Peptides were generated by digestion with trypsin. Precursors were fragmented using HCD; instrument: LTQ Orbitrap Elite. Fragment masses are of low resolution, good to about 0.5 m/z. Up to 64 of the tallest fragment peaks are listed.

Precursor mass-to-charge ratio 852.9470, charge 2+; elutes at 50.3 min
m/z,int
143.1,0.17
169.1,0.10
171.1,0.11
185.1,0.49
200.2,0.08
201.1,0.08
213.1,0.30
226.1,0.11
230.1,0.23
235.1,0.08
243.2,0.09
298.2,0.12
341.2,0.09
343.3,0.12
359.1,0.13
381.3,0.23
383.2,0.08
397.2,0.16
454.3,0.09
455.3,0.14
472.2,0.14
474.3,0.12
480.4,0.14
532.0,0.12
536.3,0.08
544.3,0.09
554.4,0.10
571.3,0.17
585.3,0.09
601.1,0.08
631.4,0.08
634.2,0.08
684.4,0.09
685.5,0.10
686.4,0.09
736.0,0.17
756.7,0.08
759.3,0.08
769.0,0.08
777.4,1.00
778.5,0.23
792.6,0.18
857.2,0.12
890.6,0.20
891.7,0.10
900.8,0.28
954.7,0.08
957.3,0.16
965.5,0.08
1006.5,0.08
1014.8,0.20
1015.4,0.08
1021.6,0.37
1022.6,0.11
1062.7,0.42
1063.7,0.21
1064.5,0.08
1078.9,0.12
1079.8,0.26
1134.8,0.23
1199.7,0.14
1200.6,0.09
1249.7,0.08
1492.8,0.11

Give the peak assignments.
a2	185.1
b2	213.1
y3	381.3
y4	480.4
b5-NH3	554.4
b5	571.3
b6	684.4
y7	777.4
y7 13C	778.5
y8	890.6
y8 13C	891.7
y9	1021.6
y9 13C	1022.6
y10	1134.8
y11	1249.7
y13	1492.8

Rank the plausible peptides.
#1 VIENDIMIPAEVFSK	99%

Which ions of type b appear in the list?
b2, b5 and b6.